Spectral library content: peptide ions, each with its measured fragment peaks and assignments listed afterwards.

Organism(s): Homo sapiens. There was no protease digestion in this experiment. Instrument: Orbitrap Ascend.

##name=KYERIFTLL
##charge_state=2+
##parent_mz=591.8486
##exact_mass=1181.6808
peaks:
[120.081, 46] <imm. F>; [129.102, 19]; [132.102, 5] <y1>; [133.086, 8]; [136.076, 46] <imm. Y>; [165.055, 5]; [166.086, 10]; [182.082, 6]
[184.074, 5]; [187.144, 8]; [191.118, 6]; [192.102, 12]; [215.139, 5]; [231.114, 6]; [233.150, 9]; [237.123, 48]
[245.186, 9] <y2>; [265.118, 7]; [269.113, 9]; [277.119, 17]; [452.234, 5]; [455.763, 6]; [460.754, 6] <b7-H2O²⁺>; [461.246, 8] <b7-NH3²⁺>
[503.298, 4]; [509.155, 5]; [517.295, 9] <b8-H2O²⁺>; [556.782, 4]; [577.270, 12]; [608.341, 4]; [641.339, 9]; [643.175, 6]
[690.350, 9]; [691.364, 5]; [740.410, 17]; [762.490, 4] <y6>; [774.215, 4]; [801.271, 6]; [803.331, 7]; [803.439, 7]
[829.424, 5]; [837.463, 8] <b6>; [851.429, 6]; [887.475, 13]; [888.250, 20]; [891.533, 23] <y7>; [894.480, 4]; [903.465, 4]
[917.374, 19]; [917.487, 30]; [920.494, 17] <b7-H2O>; [923.499, 4]; [937.504, 6]; [938.513, 34] <b7>; [949.486, 6]; [1006.562, 9]
[1016.524, 9]; [1018.425, 11]; [1023.602, 33] <a8>; [1034.567, 25] <b8-NH3>; [1051.601, 50] <b8>; [1054.594, 56] <y8>; [1165.670, 25]; [1182.697, 100] <parent>
Posterior probability: 99%

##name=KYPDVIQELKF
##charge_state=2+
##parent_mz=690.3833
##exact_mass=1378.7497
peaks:
[111.597, 5]; [119.050, 7]; [120.081, 36] <imm. F>; [129.102, 80]; [132.102, 9]; [133.086, 14]; [136.076, 31] <imm. Y>; [155.071, 6]
[160.969, 5]; [165.055, 9]; [166.087, 10] <y1>; [173.129, 7]; [184.074, 22]; [191.550, 5]; [213.088, 8]; [214.849, 5]
[215.140, 7]; [226.771, 6]; [242.151, 8]; [292.166, 9] <b2>; [294.182, 7] <y2>; [304.178, 6]; [307.132, 10]; [312.157, 9] <PDV internal>
[334.906, 7]; [375.203, 6]; [383.220, 7]; [389.221, 8] <b3>; [469.799, 7]; [502.306, 8]; [544.804, 8] <y9²⁺>; [565.930, 10]
[607.849, 11] <b10²⁺>; [619.326, 27]; [626.334, 11] <y10²⁺>; [638.323, 7]; [647.378, 21]; [660.374, 10]; [662.373, 84]; [681.874, 22] <parent-NH3²⁺>
[682.359, 8]; [718.831, 8]; [777.450, 13] <y6>; [973.493, 9] <b8>; [991.551, 10] <y8>; [1063.407, 10]; [1086.588, 20] <b9>; [1088.599, 100] <y9>
[1162.037, 10]; [1165.154, 10]; [1237.604, 10]
Posterior probability: 99%

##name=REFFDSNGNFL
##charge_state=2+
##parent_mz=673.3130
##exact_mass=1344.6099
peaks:
[120.081, 55] <imm. F>; [129.102, 8]; [133.086, 26]; [134.455, 4]; [136.076, 20]; [137.487, 4]; [164.060, 4]; [166.086, 4]
[177.112, 9]; [211.667, 4]; [227.103, 15]; [229.155, 4]; [237.124, 5]; [239.149, 6]; [242.151, 5]; [245.077, 4]
[249.160, 8]; [266.553, 4]; [279.172, 10] <y2>; [283.176, 7]; [284.124, 14]; [284.196, 5]; [301.151, 6]; [331.175, 7]
[334.177, 5]; [341.735, 5]; [367.235, 4]; [369.214, 15]; [397.209, 23]; [420.307, 5]; [433.219, 10] <b3>; [477.710, 2]
[482.297, 12]; [510.291, 32]; [515.253, 10]; [560.271, 14]; [580.287, 14] <b4>; [627.350, 7]; [628.331, 7]; [645.362, 52]
[655.347, 8]; [664.312, 7] <parent-H2O²⁺>; [695.311, 27] <b5>; [725.570, 10]; [782.352, 12] <b6>; [896.392, 17] <b7>; [953.409, 39] <b8>; [1067.456, 100] <b9>
[1201.832, 8]; [1214.523, 43] <b10>; [1245.699, 8]
Posterior probability: 99%